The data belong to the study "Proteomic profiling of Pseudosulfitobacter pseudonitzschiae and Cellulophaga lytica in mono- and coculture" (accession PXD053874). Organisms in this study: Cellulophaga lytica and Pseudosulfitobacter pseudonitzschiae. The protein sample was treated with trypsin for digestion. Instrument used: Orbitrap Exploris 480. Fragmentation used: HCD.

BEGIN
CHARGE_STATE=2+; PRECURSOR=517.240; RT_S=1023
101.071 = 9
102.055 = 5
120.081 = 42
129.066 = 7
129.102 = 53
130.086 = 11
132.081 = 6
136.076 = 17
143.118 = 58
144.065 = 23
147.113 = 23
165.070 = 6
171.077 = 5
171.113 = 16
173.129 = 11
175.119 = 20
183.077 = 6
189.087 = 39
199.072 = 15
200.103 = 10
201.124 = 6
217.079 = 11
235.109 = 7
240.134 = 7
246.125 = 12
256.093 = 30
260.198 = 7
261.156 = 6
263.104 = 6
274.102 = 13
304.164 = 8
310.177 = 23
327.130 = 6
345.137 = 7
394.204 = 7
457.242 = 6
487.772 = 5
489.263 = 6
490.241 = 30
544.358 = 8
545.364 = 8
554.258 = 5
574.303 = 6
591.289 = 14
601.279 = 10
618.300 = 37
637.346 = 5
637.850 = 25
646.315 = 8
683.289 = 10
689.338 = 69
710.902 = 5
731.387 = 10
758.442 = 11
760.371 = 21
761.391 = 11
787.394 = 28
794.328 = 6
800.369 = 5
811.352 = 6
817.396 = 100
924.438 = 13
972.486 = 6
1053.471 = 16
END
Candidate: DTGAAQWER [near certain, 99%]
Modifications: none
Theoretical neutral mass: 1032.4625 Da
Matched intensity: 44%
Bond coverage: 7 of 8
Protein match: TonB-dependent receptor plug (Celly_0667, F0RBA0)
Residues: 863-871
Residues whose order the peaks leave open: D1-T2
Peak assignments:
mz,ion
817.396,y7
689.338,y5
189.087,a2
618.300,y4
256.093,b3-18
490.241,y3
760.371,y6
175.119,y1
199.072,b2-18
274.102,b3
217.079,b2
200.103,int AQ
601.279,y4-17
101.071,imm Q
304.164,y2
345.137,b4
129.066,int GA
327.130,b4-18
102.055,imm E
800.369,y7-17